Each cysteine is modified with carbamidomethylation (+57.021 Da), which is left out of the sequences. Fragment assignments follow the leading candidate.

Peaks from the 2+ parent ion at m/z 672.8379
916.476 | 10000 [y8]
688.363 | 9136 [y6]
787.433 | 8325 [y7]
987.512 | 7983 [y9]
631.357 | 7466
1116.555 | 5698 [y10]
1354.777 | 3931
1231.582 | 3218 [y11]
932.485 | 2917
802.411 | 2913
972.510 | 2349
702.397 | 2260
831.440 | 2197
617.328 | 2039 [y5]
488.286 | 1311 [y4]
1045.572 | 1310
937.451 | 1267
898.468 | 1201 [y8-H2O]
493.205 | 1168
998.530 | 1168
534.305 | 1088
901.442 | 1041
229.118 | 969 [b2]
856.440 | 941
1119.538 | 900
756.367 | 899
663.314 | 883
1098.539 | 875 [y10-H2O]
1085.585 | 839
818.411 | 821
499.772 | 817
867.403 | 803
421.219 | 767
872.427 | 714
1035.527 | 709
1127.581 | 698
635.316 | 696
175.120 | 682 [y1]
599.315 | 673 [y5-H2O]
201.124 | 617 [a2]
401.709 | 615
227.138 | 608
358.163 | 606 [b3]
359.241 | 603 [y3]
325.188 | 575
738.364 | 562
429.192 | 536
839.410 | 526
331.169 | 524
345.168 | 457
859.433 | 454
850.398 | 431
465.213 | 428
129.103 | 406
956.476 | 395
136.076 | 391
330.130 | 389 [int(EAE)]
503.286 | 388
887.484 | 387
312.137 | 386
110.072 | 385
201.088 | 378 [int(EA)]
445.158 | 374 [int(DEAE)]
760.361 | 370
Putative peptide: LDEAEVAEELAR (confidence 0.99)
Modifications: none; Elemental formula: C56H93N15O23; Precursor mass error: +3.2 ppm; Matched intensity: 52%; Cleavages seen: 10 of 11; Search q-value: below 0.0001; Taxon: Toxoplasma gondii; Neutral mass: 1343.661 Da; Order taken from the database: L10-A11

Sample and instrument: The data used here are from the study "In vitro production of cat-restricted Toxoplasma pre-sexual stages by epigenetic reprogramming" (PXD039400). Species in the dataset: Homo sapiens and Toxoplasma gondii RH. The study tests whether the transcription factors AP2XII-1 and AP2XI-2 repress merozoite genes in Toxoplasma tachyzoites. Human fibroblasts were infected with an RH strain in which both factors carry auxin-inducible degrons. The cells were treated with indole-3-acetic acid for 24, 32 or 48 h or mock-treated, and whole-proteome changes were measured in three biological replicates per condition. The digesting enzyme was trypsin. The data come from Q Exactive HF.